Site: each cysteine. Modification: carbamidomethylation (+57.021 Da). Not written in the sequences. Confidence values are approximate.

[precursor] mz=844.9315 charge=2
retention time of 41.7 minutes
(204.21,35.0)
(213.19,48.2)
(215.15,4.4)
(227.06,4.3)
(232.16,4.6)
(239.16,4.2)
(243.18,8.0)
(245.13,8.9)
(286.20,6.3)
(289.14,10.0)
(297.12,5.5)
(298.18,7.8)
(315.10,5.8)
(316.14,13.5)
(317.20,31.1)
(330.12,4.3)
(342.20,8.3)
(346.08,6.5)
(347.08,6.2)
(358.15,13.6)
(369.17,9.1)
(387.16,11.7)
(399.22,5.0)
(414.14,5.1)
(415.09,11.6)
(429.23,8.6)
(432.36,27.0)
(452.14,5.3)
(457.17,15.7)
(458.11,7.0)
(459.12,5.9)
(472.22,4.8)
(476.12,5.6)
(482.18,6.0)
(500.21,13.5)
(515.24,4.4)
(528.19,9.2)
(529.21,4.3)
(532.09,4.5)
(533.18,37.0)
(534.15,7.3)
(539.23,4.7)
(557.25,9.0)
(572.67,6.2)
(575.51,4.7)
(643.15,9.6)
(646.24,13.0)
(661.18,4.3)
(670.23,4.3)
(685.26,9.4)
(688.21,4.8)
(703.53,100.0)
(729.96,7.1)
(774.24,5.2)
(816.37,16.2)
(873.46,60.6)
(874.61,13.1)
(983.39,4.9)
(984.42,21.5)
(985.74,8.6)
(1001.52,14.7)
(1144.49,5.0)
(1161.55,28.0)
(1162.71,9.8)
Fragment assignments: 204.21 (y_2), 317.20 (y_3), 432.36 (y_4), 533.18 (y_5), 646.24 (y_6), 703.53 (y_7), 873.46 (y_9), 1001.52 (y_10), 1161.55 (y_11), 213.19 (b_2), 342.20 (b_3), 457.17 (b_4), 528.19 (b_5), 688.21 (b_6), 414.14 (y_4-H2O), 415.09 (y_4-NH3), 515.24 (y_5-H2O), 685.26 (y_7-H2O), 983.39 (y_10-H2O), 984.42 (y_10-NH3), 1144.49 (y_11-NH3), 670.23 (b_6-H2O), 429.23 (a_4), 500.21 (a_5), 816.37 (b_7 or y_8), 529.21 (b_5 isotope), 534.15 (y_5 isotope), 874.61 (y_9 isotope), 1162.71 (y_11 isotope)
Proposed sequence: VIEDACQGIGLTDLGK (confidence 0.99)
PTMs: only the fixed ones; Elemental formula: C71H121N19O26S; Calculated mass: 1687.8451 Da; Error: +2.0 ppm; Source protein: 3-oxo-glucose-6-phosphate:glutamate aminotransferase (ntdA, O07566); Protein's organism: Bacillus subtilis; Neutral mass: 1687.848 Da; Order not fixed by the main ion series: V1-I2, G8-I9, G15-K16

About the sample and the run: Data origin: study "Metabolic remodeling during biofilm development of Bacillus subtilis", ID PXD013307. Biological source: Bacillus subtilis subsp. subtilis NCIB 3610 = ATCC 6051 = DSM 10. Sample details: strain: NCIB 3610; material: pellicle biofilm cells; time: 28 h. The protein sample was treated with trypsin for digestion. Peptide fragmentation: HCD. Low-resolution MS/MS; allow 0.5 m/z on fragment masses.